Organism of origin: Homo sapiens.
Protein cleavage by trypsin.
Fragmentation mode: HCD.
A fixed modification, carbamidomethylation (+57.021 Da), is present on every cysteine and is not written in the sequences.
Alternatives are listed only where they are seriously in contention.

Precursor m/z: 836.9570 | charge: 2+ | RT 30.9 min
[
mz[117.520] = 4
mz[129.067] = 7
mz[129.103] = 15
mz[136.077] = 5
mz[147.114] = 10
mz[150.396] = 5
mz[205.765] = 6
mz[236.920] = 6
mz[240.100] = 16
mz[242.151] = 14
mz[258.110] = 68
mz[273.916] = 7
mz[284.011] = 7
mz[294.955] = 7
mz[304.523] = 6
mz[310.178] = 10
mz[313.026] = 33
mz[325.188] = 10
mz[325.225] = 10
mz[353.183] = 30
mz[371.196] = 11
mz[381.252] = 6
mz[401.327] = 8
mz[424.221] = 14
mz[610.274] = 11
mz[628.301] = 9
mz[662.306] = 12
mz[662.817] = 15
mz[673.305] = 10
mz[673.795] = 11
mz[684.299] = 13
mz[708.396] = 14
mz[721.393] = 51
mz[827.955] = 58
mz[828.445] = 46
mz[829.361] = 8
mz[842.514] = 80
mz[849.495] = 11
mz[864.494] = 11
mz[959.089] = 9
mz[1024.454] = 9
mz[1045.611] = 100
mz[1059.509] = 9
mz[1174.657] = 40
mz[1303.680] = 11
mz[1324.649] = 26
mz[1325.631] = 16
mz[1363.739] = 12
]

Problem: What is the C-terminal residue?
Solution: Residue: lysine (K).

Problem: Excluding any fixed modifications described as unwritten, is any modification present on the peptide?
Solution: No.

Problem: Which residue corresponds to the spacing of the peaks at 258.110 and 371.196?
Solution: The residue mass of leucine or isoleucine (L/I) is 113.084, which matches the gap of 113.086.

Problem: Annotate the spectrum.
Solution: 147.114 is y_1, 310.178 is y_2, 424.221 is y_3, 721.393 is y_6, 849.495 is y_7, 1045.611 is y_9, 1174.657 is y_10, 708.396 is y_12++, 258.110 is b_2, 371.196 is b_3, 628.301 is b_5, 1363.739 is b_12, 129.103 is y_1-H2O, 240.100 is b_2-H2O, 353.183 is b_3-H2O, 827.955 is precursor-H2O++, 828.445 is precursor-NH3++, 242.151 is internal QI, 325.225 is internal PVK, 136.077 is imm. Y

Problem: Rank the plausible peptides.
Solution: EQIQEPVKPTVNYK (99%)

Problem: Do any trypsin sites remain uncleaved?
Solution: No, none.

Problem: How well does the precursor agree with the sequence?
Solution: Referenced to the computed m/z of 836.9489, the error is +9.7 ppm.

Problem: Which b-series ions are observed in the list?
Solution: b2, b3, b5 and b12.

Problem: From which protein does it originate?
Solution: Zinc finger B-box domain-containing protein 1 (ZBBX, A8MT70), residues 104 to 117.